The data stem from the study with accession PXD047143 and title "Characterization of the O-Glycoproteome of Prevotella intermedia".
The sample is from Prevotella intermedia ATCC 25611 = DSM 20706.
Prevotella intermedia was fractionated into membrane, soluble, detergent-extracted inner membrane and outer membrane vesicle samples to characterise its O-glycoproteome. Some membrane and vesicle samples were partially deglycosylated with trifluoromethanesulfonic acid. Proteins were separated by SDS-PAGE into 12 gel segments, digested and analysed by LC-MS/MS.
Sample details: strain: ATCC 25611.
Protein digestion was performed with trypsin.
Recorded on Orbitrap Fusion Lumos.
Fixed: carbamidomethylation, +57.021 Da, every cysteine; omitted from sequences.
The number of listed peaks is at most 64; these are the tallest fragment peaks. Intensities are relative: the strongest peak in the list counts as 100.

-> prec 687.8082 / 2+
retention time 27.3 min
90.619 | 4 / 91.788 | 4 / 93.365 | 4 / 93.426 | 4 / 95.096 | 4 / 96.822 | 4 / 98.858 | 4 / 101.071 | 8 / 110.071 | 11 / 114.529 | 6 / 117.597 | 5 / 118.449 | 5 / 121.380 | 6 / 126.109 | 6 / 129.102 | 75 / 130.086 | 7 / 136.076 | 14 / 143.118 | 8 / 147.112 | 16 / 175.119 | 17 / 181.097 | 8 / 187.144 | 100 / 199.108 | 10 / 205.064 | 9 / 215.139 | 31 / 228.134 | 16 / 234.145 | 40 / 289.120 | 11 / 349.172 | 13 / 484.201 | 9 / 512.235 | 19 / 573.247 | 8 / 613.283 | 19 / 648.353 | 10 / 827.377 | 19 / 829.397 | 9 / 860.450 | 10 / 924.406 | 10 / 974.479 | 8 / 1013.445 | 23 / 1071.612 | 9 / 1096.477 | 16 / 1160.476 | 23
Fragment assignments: y_1 at 147.112; y_2 at 234.145; y_3 at 349.172; y_4 at 512.235; y_5 at 613.283; y_7 at 827.377; y_9 at 1013.445; y_10 at 1160.476; b_2 at 215.139; y_1-18 at 129.102; y_1-17 at 130.086; y_10-64 at 1096.477; a_2 at 187.144; int. M[Oxidation]G at 205.064; immonium Y at 136.076
Matches:
#1 TIM[Oxidation]GEDVTYN[Deamidated]SK	55%
#2 TM[Oxidation]IGEDVTYN[Deamidated]SK	15%
These differ by one swap of neighbours.